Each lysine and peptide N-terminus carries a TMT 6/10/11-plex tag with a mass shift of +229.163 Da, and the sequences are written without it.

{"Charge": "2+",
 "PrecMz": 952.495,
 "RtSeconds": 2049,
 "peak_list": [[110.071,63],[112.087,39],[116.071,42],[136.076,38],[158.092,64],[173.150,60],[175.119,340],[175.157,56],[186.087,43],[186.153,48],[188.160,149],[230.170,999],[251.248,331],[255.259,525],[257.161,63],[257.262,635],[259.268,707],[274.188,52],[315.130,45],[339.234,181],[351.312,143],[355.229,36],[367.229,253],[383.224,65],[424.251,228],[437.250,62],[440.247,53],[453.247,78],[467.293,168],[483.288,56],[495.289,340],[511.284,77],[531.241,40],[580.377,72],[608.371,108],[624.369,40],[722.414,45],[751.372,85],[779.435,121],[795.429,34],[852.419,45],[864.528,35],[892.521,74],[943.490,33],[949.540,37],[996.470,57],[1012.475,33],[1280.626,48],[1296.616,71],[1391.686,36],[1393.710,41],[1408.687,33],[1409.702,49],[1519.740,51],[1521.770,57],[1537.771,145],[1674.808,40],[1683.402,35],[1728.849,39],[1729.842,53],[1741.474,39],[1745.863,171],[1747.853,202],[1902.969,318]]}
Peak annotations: no ion series assigned
Sequence: unassigned
Observed mass: 1902.975 Da

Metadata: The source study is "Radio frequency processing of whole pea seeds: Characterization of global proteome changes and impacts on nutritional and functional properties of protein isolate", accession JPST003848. The origin of the sample is Lathyrus oleraceus subsp. oleraceus. Experimental condition: material: seed protein isolate. Protease for the digest: trypsin. For these measurements the instrument was Q Exactive.